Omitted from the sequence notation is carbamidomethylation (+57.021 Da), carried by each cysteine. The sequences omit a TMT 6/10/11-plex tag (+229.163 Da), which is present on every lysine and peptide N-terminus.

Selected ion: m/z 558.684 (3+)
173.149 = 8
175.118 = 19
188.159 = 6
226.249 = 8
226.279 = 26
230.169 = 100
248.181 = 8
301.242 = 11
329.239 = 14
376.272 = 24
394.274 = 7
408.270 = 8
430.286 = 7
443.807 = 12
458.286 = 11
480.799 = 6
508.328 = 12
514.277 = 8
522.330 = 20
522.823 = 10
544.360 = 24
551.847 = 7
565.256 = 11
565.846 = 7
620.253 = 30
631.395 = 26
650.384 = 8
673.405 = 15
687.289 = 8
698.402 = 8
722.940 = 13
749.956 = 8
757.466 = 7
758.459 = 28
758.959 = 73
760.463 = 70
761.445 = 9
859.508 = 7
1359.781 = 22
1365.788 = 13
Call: VEKVESPAK (prob. 99%)
Formula: C67[13C]12H135N14[15N]3O21
Bonds covered: 6 of 8
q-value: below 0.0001
Protein's organism: Homo sapiens
Precursor neutral mass: 1673.030 Da
Residues the ladder does not order: V4-E5, P7-A8
Assignments: 230.17 -> whole tag, 301.24 -> a1+, 329.24 -> b1+, 376.27 -> y1+, 408.27 -> b3++, 430.29 -> a2+, 458.29 -> b2+, 522.33 -> b5++, 544.36 -> y3+, 565.85 -> b6++, 631.40 -> y4+, 673.41 -> y8++, 859.51 -> y6+

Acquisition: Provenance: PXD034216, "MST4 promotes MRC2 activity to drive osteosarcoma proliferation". Sample species: Homo sapiens. Sample details: strain: SaOS-2; material: osteosarcoma cells; tmt mix: MST4 overexpression and empty vector control, three replicates each. The sample was digested using trypsin. Note that the data were acquired on Orbitrap Fusion with HCD fragmentation.